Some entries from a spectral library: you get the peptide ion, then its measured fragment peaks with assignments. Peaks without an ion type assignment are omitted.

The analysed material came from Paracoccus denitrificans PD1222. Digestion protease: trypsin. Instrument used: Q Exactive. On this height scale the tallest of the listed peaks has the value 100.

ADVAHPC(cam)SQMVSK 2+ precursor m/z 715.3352
104.054=25.0 "immonium M"
110.072=100.0 "immonium H"
129.103=40.4 "y1-H2O"
130.087=20.3 "y1-NH3"
147.114=24.0 "y1"
181.109=7.9 "int. AH-CO"
209.103=10.3 "int. AH"
234.145=72.8 "y2"
286.140=34.4 "b3"
308.172=7.7 "int. VAH"
333.215=7.8 "y3"
466.242=62.2 "a5"
494.237=55.5 "b5"
936.430=99.3 "y8"
966.418=21.4 "b9"
1097.449=23.0 "b10"
1196.512=8.7 "b11"
Confidence: near certain

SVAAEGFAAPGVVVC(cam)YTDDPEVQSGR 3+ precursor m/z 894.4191
187.108=16.7 "b2"
201.088=29.2 "int. AE"
205.097=6.9 "int. GF"
232.142=6.4 "y2"
254.150=17.4 "int. PGV"
258.145=34.9 "b3"
260.106=7.4 "int. VC(cam)"
319.174=17.7 "y3"
353.218=21.8 "int. PGVV"
386.704=6.3 "y7^2"
447.232=21.3 "y4"
452.288=7.9 "int. PGVVV"
497.237=6.4 "b6-H2O"
546.300=17.6 "y5"
644.301=6.6 "b7-H2O"
715.347=15.6 "b8-H2O"
772.397=100.0 "y7"
786.379=8.2 "b9-H2O"
804.386=16.1 "b9"
887.422=29.1 "y8"
940.462=14.2 "b11-H2O"
958.459=6.3 "b11"
1002.449=31.8 "y9"
1057.534=14.9 "b12"
1103.497=39.3 "y10"
1266.564=37.9 "y11"
1426.602=29.7 "y12"
1525.662=16.1 "y13"
Confidence: near certain